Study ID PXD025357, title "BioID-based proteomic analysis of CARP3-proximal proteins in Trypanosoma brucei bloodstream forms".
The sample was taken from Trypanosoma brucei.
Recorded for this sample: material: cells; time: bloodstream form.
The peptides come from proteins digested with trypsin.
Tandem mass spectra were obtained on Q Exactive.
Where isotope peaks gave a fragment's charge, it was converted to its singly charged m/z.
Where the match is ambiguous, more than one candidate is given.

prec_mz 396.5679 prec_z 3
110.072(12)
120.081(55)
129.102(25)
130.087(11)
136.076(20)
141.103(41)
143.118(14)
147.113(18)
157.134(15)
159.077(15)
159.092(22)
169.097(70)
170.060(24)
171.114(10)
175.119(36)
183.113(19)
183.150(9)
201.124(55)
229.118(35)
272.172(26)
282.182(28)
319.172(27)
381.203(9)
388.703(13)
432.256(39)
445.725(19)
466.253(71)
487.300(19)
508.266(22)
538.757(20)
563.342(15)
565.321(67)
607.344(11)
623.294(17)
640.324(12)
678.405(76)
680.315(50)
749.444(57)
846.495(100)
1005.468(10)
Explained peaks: 846.495 = y8, 678.405 = y6, 466.253 = y4, 169.097 = int. PA, 565.321 = y5, 749.444 = y7, 201.124 = a2, 141.103 = int. PA-CO, 175.119 = y1, 229.118 = b2, 282.182 = int. IPA, 272.172 = y2, 110.072 = immonium H
Top candidate: LDIPALVGHPR (confidence 99%)
Modified residues: none
Calculated mass: 1186.6822 Da
Mass error: -0.3 ppm
Explained intensity: 55%
Cleavages seen: 8 of 10
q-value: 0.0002